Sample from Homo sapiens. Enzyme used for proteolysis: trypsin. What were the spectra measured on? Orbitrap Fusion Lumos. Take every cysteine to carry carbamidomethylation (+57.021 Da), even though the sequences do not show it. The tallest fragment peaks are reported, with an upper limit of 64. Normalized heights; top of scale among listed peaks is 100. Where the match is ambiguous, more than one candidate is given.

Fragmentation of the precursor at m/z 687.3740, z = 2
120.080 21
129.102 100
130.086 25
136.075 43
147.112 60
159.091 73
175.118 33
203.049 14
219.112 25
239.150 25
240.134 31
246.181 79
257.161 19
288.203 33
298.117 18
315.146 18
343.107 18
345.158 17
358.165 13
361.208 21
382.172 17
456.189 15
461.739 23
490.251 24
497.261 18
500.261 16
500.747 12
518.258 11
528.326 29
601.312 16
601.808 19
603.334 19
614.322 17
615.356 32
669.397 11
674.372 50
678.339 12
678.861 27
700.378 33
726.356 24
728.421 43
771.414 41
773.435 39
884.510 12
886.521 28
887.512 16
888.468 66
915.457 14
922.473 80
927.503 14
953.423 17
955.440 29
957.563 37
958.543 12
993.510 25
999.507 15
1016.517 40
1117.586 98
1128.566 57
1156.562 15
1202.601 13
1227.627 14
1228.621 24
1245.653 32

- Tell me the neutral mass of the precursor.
  It comes to 1372.733 Da, via (m/z − 1.00728) × 2.

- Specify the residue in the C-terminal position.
  Lysine [K].

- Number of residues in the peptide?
  The peptide is 12 residues long.

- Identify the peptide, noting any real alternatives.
    KQCALVALEDVK | 99%

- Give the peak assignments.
  129.102 y1-H2O; 1117.586 y10; 246.181 y2; 147.112 y1; 1128.566 b10; 674.372 y6; 771.414 b7; 773.435 y7; 957.563 y9; 700.378 b6; 1245.653 y11; 240.134 b2-NH3; 886.521 y8; 678.861 parent-NH3++; 130.086 y1-NH3; 239.150 b2-H2O; 1228.621 y11-NH3; 490.251 y4; 361.208 y3; 257.161 b2; 603.334 y5; 345.158 internal-CAL; 614.322 b11++; 601.312 b5; 1227.627 b11; 884.510 b8
Another precursor seems to contribute: AFYAPVHADDLR (2+), giving 175.118 y1; 219.112 b2; 288.203 y2; 518.258 y4; 726.356 y6; 922.473 y8; 993.510 y9